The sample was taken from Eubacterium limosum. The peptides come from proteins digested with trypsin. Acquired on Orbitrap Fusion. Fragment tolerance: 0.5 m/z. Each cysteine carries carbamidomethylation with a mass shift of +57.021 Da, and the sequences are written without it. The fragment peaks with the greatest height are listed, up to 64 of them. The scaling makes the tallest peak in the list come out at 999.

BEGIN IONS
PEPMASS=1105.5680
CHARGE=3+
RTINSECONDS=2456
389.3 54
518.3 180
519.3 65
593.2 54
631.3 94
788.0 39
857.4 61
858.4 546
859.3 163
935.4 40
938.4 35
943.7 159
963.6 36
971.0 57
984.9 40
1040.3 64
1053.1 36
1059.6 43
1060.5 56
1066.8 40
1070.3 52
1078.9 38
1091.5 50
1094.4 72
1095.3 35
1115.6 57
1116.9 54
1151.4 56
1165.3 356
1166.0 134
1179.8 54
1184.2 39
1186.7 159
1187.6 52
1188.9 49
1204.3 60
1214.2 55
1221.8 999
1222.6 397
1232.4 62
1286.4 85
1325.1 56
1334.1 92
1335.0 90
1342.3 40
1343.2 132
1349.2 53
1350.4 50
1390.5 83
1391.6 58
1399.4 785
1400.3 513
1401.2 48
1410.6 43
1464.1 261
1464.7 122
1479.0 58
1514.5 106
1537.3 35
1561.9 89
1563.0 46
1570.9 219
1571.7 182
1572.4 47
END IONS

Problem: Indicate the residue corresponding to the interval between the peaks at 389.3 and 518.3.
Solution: They sit 129.0 apart, and that matches glutamate (E) (residue mass 129.0).

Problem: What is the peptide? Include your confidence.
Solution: ELVVGAVNAQTDKDPDAYVDEAAAQILETIR
Estimated confidence: 0.99

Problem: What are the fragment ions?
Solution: 1221.8 (b24^2+), 1399.4 (b27^2+), 1464.1 (b28^2+), 1570.9 (b30^2+), 518.3 (y4), 1186.7 (b23^2+), 943.7 (y8 or b18^2+), 1514.5 (b29^2+), 631.3 (y5), 1334.1 (b26-NH3^2+ or b26-H2O^2+), 1561.9 (b30-H2O^2+), 1286.4 (b25^2+), 519.3 (y4 isotope), 1115.6 (b21^2+), 389.3 (y3), 1059.6 (y19^2+), 963.6 (b10-H2O)

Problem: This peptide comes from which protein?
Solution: Hydantoinase/oxoprolinase family protein (PTZ04_09975, A0ABT5UNR7), residues 350 to 380; number of other genes with the same peptide: 1.

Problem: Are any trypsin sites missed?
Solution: 1 left uncut: after K13.